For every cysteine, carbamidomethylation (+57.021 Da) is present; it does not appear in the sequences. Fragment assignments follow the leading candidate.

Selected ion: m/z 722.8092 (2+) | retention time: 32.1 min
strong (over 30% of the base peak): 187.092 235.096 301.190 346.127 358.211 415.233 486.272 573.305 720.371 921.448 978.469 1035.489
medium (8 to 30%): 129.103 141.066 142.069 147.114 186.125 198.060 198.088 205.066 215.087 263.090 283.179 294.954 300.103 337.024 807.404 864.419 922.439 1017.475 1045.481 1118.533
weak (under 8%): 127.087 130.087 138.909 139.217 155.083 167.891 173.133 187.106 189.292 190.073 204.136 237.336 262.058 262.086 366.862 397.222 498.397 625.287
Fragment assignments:
- y1, 147.114
- y2, 204.136
- y3, 301.190
- y4, 358.211
- y5, 415.233
- y6, 486.272
- y7, 573.305
- y8, 720.371
- y9, 807.404
- y10, 864.419
- y11, 921.448
- y12, 978.469
- y13, 1035.489
- b2, 263.090
- y1-H2O, 129.103
- y1-NH3, 130.087
- y2-H2O, 186.125
- y2-NH3, 187.106
- y3-H2O, 283.179
- y13-H2O, 1017.475
- y14-CH4SO, 1118.533
- b3-CH4SO, 346.127
- a2, 235.096
- internal GP-CO, 127.087
- internal GP, 155.083
- internal M(+15.99)G, 205.066
- internal M(+15.99)GG, 262.086
ID: MMM(+15.99)GGGGSFSAGGPGK
Probability correct: 85%
Lower-ranked matches: M(+15.99)MMGGGGSFSAGGPGK 5%
The doubt is over which residue is modified.
PTMs: oxidation on M3 | Chemical formula: C58H93N17O20S3 | Precursor error: +6.5 ppm | Bonds covered: 14 of 15 | From protein: Mitochondrial-processing peptidase subunit alpha (PMPCA, Q10713) | Residues: 342-357 | Measured neutral mass: 1443.604 Da

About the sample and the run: Sample source (organism): Homo sapiens. The spectra were recorded with HCD fragmentation.